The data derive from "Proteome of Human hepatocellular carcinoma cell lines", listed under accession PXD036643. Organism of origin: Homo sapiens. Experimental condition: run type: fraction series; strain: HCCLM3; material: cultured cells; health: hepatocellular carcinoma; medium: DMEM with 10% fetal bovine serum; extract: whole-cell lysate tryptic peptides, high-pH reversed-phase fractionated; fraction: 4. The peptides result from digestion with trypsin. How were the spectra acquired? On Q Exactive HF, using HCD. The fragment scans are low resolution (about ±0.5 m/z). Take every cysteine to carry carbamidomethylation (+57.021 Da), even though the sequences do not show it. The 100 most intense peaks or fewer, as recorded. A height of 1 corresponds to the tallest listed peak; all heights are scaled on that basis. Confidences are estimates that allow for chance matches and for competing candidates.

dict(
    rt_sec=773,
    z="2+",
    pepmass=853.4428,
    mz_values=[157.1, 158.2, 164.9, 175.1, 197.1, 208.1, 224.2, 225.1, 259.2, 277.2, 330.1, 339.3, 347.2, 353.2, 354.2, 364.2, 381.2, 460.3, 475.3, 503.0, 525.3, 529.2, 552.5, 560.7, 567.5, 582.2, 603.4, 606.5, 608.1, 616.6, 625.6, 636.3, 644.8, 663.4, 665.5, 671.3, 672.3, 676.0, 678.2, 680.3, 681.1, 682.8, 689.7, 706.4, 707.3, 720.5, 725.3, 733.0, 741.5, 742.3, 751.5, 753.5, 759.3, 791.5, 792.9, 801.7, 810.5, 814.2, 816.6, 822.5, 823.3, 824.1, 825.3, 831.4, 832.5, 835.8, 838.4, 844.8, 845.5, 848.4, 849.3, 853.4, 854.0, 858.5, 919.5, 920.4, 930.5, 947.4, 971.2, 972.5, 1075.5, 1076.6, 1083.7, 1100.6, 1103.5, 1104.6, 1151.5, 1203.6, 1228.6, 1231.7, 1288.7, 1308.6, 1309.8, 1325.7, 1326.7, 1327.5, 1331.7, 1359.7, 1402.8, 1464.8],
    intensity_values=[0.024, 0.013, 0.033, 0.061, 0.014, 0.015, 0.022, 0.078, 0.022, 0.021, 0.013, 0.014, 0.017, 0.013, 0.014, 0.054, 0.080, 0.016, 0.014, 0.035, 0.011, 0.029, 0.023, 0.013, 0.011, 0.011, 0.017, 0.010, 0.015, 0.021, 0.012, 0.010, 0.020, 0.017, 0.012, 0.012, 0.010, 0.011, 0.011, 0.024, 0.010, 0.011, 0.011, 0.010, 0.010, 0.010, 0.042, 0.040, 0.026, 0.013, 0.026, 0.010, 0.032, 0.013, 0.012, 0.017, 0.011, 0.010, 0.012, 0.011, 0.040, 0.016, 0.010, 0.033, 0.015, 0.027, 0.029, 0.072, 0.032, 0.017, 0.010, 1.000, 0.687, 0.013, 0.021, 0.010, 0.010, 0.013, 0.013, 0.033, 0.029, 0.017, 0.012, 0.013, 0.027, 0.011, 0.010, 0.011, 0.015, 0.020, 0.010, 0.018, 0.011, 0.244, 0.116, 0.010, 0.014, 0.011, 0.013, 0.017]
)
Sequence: SHRPQQNVGVQGAATR, confident, 99%
Calculated mass: 1704.8768 Da; Precursor mass error: -3.4 ppm; Matched intensity: 34%; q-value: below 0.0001; Source protein: Zinc finger protein 217 (ZNF217, O75362); Protein positions: 820-835; Order not shown by the fragments: S1-H2, A14-T15
Fragment annotation:
157.1	y1-H2O
175.1	y1
197.1	a2
225.1	b2
259.2	y2-NH3
330.1	y3-NH3
347.2	y3
353.2	a3
364.2	b3-NH3
381.2	b3
460.3	b4-H2O
475.3	y5
503.0	b9++
552.5	b10++
603.4	y6
616.6	b11++
644.8	b12++
663.4	y13++
680.3	b13++
706.4	a6
741.5	y14++
759.3	y8
831.4	b7-NH3
832.5	b7-NH3 M+1
848.4	b7
849.3	b7 M+1
858.5	y9
930.5	b8-NH3
947.4	b8
972.5	y10
1075.5	a10
1100.6	y11
1103.5	b10
1104.6	b10 M+1
1203.6	a11
1228.6	y12
1231.7	b11
1288.7	b12
1308.6	y13-NH3
1309.8	y13-NH3 M+1
1325.7	y13
1326.7	y13 M+1
1359.7	b13
1464.8	y14-NH3